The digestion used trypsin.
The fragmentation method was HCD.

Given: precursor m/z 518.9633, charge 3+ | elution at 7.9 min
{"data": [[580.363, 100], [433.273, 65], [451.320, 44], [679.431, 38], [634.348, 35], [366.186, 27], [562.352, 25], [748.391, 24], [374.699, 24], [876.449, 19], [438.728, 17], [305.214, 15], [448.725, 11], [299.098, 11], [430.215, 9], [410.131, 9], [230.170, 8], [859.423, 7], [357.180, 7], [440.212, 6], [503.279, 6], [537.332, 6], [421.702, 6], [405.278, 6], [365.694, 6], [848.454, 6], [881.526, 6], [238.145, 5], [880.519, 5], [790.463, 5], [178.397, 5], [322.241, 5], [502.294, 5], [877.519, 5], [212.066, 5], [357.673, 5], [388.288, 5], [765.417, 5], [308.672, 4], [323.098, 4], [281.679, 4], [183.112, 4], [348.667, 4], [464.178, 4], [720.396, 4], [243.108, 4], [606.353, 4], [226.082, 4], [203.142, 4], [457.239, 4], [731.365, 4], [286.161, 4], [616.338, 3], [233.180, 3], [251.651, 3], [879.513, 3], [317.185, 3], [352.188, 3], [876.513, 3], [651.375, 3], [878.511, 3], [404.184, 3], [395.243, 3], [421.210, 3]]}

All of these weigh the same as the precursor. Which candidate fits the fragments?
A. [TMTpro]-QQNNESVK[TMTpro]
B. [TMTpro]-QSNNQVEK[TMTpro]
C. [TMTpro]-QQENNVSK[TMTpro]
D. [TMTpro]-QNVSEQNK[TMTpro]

Option: B; peptide: [TMTpro]-QSNNQVEK[TMTpro].

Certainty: 99%
Peak assignments: 243.108 -> int. NQ, 281.679 -> y2-H2O++, 305.214 -> cleaved tag, 395.243 -> y4-H2O++, 405.278 -> a1+, 433.273 -> b1+, 451.320 -> y1+, 502.294 -> b2-H2O+, 503.279 -> b2-NH3+, 562.352 -> y2-H2O+, 580.363 -> y2+, 606.353 -> a3+, 616.338 -> b3-H2O+, 634.348 -> b3+, 679.431 -> y3+, 720.396 -> a4+, 731.365 -> b4-NH3+, 748.391 -> b4+, 790.463 -> y4-NH3+, 848.454 -> a5+, 859.423 -> b5-NH3+, 876.449 -> b5+